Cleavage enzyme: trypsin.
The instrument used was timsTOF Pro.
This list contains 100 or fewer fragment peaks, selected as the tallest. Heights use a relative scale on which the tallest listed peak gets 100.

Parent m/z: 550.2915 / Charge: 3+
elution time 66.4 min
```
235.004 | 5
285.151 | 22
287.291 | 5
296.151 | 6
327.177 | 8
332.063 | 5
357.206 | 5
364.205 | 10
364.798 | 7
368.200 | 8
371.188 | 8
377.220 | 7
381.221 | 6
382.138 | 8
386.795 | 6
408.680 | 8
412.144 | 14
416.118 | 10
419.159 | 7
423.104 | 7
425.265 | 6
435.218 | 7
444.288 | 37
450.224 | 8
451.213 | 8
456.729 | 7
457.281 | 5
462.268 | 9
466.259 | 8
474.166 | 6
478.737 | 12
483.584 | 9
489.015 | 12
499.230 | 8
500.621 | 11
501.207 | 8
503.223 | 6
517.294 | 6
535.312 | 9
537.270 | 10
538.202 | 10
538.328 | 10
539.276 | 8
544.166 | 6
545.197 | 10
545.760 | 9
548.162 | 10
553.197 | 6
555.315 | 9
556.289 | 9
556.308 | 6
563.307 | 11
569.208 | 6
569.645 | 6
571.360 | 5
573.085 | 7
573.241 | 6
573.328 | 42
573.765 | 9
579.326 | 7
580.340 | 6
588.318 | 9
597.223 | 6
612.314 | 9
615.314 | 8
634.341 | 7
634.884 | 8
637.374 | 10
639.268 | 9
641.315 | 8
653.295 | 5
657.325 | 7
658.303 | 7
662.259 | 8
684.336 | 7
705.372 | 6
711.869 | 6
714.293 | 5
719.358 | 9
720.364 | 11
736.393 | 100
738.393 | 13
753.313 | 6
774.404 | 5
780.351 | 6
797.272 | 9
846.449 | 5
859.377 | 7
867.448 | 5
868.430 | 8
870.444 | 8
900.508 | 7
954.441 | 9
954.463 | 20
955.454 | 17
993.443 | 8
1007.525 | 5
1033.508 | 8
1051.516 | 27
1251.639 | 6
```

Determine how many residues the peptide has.
15 residues.

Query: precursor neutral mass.
It comes to 1647.853 Da, via (m/z − 1.00728) × 3.

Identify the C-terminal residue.
R (arginine).

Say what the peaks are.
ion	m/z
y_4	444.288
y_5	573.328
y_6	736.393
y_8	954.463
y_9	1051.516
y_11	1251.639
b_3	285.151
y_5-H2O	555.315
y_5-NH3	556.308
y_6-NH3	719.358
y_9-H2O	1033.508
b_6-H2O	580.340
internal-SMY	382.138

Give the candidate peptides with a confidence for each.
NAVISLPSMYEGLVR
Chance of being right: 0.99

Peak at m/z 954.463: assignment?
m/z 954.463 is labelled y_8, which refers to the last 8 residues (SMYEGLVR), charge 1+.